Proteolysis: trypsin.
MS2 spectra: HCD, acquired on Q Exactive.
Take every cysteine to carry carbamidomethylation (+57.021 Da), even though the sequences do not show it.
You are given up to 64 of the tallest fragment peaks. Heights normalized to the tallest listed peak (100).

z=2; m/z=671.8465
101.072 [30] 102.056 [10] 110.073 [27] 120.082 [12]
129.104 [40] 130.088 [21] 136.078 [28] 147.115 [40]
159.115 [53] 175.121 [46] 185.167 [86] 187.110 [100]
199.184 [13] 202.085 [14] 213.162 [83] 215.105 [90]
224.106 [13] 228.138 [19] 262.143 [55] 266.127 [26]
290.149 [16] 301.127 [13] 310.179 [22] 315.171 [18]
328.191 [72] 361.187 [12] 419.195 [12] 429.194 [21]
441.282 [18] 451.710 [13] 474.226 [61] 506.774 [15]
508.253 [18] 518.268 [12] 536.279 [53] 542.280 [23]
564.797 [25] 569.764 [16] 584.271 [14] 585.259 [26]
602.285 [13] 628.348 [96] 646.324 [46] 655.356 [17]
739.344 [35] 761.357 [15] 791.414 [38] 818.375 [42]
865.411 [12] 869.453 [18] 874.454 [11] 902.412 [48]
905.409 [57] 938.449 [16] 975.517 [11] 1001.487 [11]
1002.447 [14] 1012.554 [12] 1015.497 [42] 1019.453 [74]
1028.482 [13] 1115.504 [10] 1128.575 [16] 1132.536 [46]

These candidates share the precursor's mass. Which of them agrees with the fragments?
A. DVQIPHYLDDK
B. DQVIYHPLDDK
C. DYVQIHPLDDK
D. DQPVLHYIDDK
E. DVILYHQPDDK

E

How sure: very high, 99%
Fragment matches: 101.07 -> imm. Q | 110.07 -> imm. H | 129.10 -> y1-H2O | 130.09 -> y1-NH3 | 136.08 -> imm. Y | 147.12 -> y1 | 187.11 -> a2 | 215.11 -> b2 | 262.14 -> y2 | 310.18 -> b3-H2O | 328.19 -> b3 | 429.19 -> internal YHQ | 451.71 -> y7^2 | 474.23 -> y4 | 508.25 -> y8^2 | 542.28 -> internal LYHQ | 564.80 -> y9^2 | 584.27 -> y5-H2O | 585.26 -> y5-NH3 | 602.29 -> y5 | 739.34 -> y6 | 902.41 -> y7 | 1015.50 -> y8 | 1128.58 -> y9